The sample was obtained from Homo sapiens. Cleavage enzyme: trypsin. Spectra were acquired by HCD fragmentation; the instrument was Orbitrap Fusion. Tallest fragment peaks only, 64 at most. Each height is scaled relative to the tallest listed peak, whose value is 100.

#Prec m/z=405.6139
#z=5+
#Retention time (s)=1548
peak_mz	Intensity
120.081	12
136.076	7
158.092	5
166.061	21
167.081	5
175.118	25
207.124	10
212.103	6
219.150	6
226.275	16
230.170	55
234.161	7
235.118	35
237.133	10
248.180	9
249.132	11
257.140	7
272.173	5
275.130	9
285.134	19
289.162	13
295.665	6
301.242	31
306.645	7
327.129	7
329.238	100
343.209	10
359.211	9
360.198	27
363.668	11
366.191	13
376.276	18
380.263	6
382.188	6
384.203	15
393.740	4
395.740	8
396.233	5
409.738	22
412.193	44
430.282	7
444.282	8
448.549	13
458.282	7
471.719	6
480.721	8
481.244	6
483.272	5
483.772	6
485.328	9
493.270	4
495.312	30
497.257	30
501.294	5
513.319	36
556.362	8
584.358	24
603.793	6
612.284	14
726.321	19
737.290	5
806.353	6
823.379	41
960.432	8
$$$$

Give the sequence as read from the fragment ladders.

Charge 5+ and m/z 405.6139 put the neutral mass of the precursor at 2023.033 Da.

y series read C-terminus first; origin at water plus a proton (19.018):
y1 175.118: +156.100 = R
y2 289.162: +114.044 = N
y3 360.198: +71.036 = A
y4 497.257: +137.059 = H
y5 612.284: +115.027 = D
y6 726.321: +114.037 = N
y7 823.379: +97.058 = P
y8 960.432: +137.053 = H
Subtracting the last y ion from MH+: 1063.61 = an unread stretch

b-ion series, N-terminus onward, starting at 1.007 (a proton):
b1 329.238: +328.231 = V with the terminal +229.16
b3 513.319: +184.081 = a gap that could be P + S
b4 584.358: +71.039 = A

From b 584.358, y 960.432 and the neutral mass: 480.26 = an unread stretch

So far the sequence reads [+229.1629]-V[gap 184.081]A[gap 480.26]HPNDHANR, with masses in place of the unread parts.

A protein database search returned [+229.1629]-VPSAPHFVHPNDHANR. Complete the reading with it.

Gap 184.081 -> PS (184.085)
Gap 480.26 -> PHFV (480.249)
Calculated mass 2023.034 Da; observed 2023.033 Da.

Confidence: 99%
Labelled peaks: {"120.081": "imm. F", "158.092": "y1-NH3", "175.118": "y1", "207.124": "PH-CO internal", "212.103": "PN internal", "230.170": "tag ion", "235.118": "PH internal", "237.133": "VH internal", "249.132": "y4++", "257.140": "HF-CO internal", "275.130": "y7+++", "285.134": "HF internal", "289.162": "y2", "301.242": "a1", "306.645": "y5++", "327.129": "PND internal", "329.238": "b1", "360.198": "y3", "363.668": "y6++", "382.188": "PHF internal", "384.203": "HFV internal", "409.738": "b6++", "412.193": "y7++", "448.549": "y11+++", "471.719": "y8-H2O++", "480.721": "y8++", "483.272": "b7++", "483.772": "b7++ iso1", "485.328": "a3", "495.312": "b3-H2O", "497.257": "y4", "513.319": "b3", "556.362": "a4", "584.358": "b4", "603.793": "y10++", "612.284": "y5", "726.321": "y6", "806.353": "y7-NH3", "823.379": "y7", "960.432": "y8"}